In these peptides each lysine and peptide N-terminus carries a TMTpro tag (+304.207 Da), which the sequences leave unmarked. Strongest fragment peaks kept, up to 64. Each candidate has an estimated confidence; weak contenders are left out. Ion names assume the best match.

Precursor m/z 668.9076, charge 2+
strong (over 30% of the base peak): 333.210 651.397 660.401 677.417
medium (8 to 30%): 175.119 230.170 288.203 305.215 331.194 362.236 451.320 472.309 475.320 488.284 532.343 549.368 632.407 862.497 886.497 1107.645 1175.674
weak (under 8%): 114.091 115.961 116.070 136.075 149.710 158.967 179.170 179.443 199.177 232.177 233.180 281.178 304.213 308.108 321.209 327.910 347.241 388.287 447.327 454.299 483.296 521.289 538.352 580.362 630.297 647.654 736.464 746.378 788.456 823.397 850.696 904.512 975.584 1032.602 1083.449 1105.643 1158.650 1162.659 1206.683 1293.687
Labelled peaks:
- 677.417: y3
- 660.401: b4
- 451.320: y1
- 862.497: y5
- 475.320: b2
- 362.236: b1
- 305.215: whole tag
- 632.407: a4
- 532.343: b3
- 886.497: b6
- 975.584: y6
- 447.327: a2
- 788.456: y4-NH3
- 580.362: y2
Leading candidate: GIGQPEK [0.99]
Modifications: only the fixed ones; Formula: C47[13C]14H103N11[15N]4O17; Bonds covered: 6 of 6; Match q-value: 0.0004; Protein: SPRY domain-containing protein 4 (Spryd4, Q91WK1); Organism: Mus musculus; Residues whose order the peaks leave open: none

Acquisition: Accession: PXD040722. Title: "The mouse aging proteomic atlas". The sample derives from Mus musculus. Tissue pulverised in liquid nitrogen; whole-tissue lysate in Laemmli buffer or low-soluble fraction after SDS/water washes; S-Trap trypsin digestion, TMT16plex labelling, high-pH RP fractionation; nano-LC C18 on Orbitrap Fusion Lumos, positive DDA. Digest: trypsin. Instrument for these spectra: Orbitrap Fusion Lumos.